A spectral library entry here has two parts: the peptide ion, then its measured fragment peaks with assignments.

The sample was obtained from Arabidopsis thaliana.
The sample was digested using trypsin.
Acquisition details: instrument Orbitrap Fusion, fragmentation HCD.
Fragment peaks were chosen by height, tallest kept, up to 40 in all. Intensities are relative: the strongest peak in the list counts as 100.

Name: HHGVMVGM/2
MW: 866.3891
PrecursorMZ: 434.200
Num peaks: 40
104.05 24 Imm-M
110.07 9 Imm-H
113.07 12
120.08 41
127.05 21
133.03 8
150.06 32 y1
155.04 18
159.08 12
161.07 10
172.07 31
175.12 14
195.09 4
203.12 10
207.08 23 y2
217.10 6
245.09 5
251.12 7
258.10 8
274.12 31
285.17 5
286.15 12
294.16 7 int. HGV
302.11 9
303.18 100
314.14 7 b3-18
332.15 5 b3
357.16 15
401.18 5
403.22 5 a4
418.20 41
425.20 8 p-18^2
431.21 23 b4
534.26 6 a5
544.24 4 b5-18
549.24 34
562.26 22 b5
633.33 5 a6
661.32 4 b6
696.31 24
Estimated confidence: confident

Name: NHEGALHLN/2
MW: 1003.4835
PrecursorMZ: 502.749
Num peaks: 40
86.10 29 Imm-L/I
110.07 100 Imm-H
133.06 15 y1
181.62 9
181.64 8
207.09 7
224.11 11 a2
229.12 9 y2-17
235.08 35 b2-17
246.14 14 y2
251.15 9 int. LH
252.11 49 b2
323.16 11
357.67 7
362.66 7
363.15 7
366.18 21
371.67 21 b7-17^2
379.21 9 int. GALH
380.18 50 b7^2
381.15 13 b3
383.20 15 y3
437.21 8 y8-17^2
445.73 15 y8^2
450.72 7
476.71 7
480.26 7
485.72 21
492.18 7 b5-17
492.29 8
494.24 11 p-17^2
508.25 20
509.21 15 b5
594.30 6 a6
605.27 10 b6-17
621.33 8
622.29 53 b6
624.34 12 y6
753.39 15 y7
759.35 10 b7
Estimated confidence: confident

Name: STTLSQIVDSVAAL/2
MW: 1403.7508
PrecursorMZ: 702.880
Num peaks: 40
95.05 7
106.24 5
120.08 21
131.07 8
132.10 35 y1
133.09 100
140.79 7
143.08 20
144.17 7
155.07 12
160.56 7
174.16 9
177.11 16
181.64 40
189.09 8 b2
195.12 9
203.14 38 y2
215.14 15
239.15 10
254.11 10
272.12 25 b3-18
283.17 13
284.12 16 int. VDS-18
290.13 10 b3
302.14 11 int. VDS
329.18 15 int. LSQ
373.17 13 int. DSVA
385.21 23 b4-18
403.22 10 b4
415.73 11
454.23 14
582.29 14
596.34 10
600.30 13 b6-18
695.37 16
713.38 22 b7-18
731.39 32 b7
830.45 18 b8
1014.52 26 b10-18
1032.50 13 b10
Estimated confidence: confident

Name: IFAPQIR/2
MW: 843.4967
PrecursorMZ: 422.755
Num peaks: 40
74.06 1
81.27 1
84.04 2 Imm-Q-17
86.10 100 Imm-L/I
86.10 2
101.07 5 Imm-Q
110.07 2
115.09 2
120.08 54 Imm-F
140.07 1
141.10 2
158.09 3 y1-17
175.12 15 y1
181.63 2
191.12 3 int. FA-28
203.10 3
219.11 2 int. FA
226.12 14 int. PQ
231.10 1
233.16 61 a2
235.12 3
248.65 2 y4-17^2
257.16 19 y4^2
261.16 26 b2
271.18 2 y2-17
288.20 4 y2
297.16 2 int. APQ
339.20 5 int. PQI
352.20 2
381.22 1
399.24 3 y3-17
410.24 2 int. APQI
416.26 6 y3
479.26 3
496.29 13 y4-17
513.31 63 y4
566.34 3
567.32 7 y5-17
584.35 93 y5
731.42 44 y6
Estimated confidence: confident